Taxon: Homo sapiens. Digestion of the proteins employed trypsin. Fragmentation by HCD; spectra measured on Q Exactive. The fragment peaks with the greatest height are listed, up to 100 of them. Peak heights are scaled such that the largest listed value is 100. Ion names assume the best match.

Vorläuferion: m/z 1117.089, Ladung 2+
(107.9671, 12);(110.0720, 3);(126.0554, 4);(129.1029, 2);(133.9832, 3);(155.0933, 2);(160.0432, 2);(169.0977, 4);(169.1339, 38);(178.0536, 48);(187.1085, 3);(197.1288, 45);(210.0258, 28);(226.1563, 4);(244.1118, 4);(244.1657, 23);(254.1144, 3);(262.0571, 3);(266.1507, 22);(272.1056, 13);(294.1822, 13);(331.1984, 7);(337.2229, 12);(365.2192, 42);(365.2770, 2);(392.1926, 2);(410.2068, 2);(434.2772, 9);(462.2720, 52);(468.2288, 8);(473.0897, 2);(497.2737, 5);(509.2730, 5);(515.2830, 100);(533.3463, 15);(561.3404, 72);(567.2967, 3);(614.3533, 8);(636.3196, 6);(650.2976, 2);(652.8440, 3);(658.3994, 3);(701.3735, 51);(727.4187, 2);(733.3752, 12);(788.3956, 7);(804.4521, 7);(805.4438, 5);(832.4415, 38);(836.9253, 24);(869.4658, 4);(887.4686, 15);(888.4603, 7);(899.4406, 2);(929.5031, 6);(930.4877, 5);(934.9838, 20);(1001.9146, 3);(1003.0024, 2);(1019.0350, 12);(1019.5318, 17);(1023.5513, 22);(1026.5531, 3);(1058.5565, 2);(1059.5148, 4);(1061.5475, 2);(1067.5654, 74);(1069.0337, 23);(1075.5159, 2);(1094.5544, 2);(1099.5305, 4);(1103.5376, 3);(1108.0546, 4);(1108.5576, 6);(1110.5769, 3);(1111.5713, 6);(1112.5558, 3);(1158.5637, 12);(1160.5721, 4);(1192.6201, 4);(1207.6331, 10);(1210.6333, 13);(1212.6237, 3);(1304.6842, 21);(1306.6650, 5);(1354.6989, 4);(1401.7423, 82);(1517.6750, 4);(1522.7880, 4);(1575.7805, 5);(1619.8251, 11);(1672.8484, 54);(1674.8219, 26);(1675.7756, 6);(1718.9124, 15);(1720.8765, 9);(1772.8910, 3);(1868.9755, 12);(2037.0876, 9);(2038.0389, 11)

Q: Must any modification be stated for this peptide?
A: Yes. Modification(s): propionamide on C8.

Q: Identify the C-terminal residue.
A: Lysine, symbol K.

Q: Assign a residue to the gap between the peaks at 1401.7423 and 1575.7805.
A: Observed 174.0382, residue mass 174.0463, matched to cysteine (C) with propionamide.

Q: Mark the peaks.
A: y2 at 244.1657, y3 at 331.1984, y5 at 515.2830, y6 at 614.3533, y9 at 869.4658, y11 at 1023.5513, y12 at 1110.5769, y13 at 1207.6331, y14 at 1304.6842, y14^2 at 652.8440, y15 at 1401.7423, y15^2 at 701.3735, y16 at 1575.7805, y16^2 at 788.3956, y17 at 1672.8484, y17^2 at 836.9253, y19 at 1868.9755, y19^2 at 934.9838, y21^2 at 1019.0350, y22^2 at 1067.5654, b2 at 197.1288, b3 at 294.1822, b4 at 365.2192, b5 at 462.2720, b6 at 561.3404, b7 at 658.3994, b8 at 832.4415, b9 at 929.5031, b10 at 1026.5531, b12 at 1210.6333, b17 at 1619.8251, b18 at 1718.9124, y1-18 at 129.1029, y2-18 at 226.1563, y5-18 at 497.2737, y22-18^2 at 1058.5565, b12-18 at 1192.6201, a2 at 169.1339, a4 at 337.2229, a5 at 434.2772, a6 at 533.3463, int PA at 169.0977, int PC(pam)-28 at 244.1118, int PPA at 266.1507, int PC(pam) at 272.1056, int PGPSA at 410.2068, int PVPC(pam) at 468.2288, int PGPSAV at 509.2730, int PAPVPC(pam) at 636.3196, int PC(pam)PPPS at 650.2976, y21^2 isotope at 1019.5318

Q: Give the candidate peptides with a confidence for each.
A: VPPAPVPC(pam)PPPSPGPSAVPSSPK
Match probability: 90%
Other contenders: nothing close

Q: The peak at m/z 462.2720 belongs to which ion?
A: That's b5 at m/z 462.2720, in other words the first 5 residues (VPPAP), charge 1+.

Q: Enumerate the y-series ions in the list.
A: y2, y3, y5, y6, y9, y11, y12, y13, y14, y15, y16, y17, y19, y21 and y22.

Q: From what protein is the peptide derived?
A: BAG family molecular chaperone regulator 3 (BAG3, O95817), residues 366 to 388.

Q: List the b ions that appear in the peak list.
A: b2, b3, b4, b5, b6, b7, b8, b9, b10, b12, b17 and b18.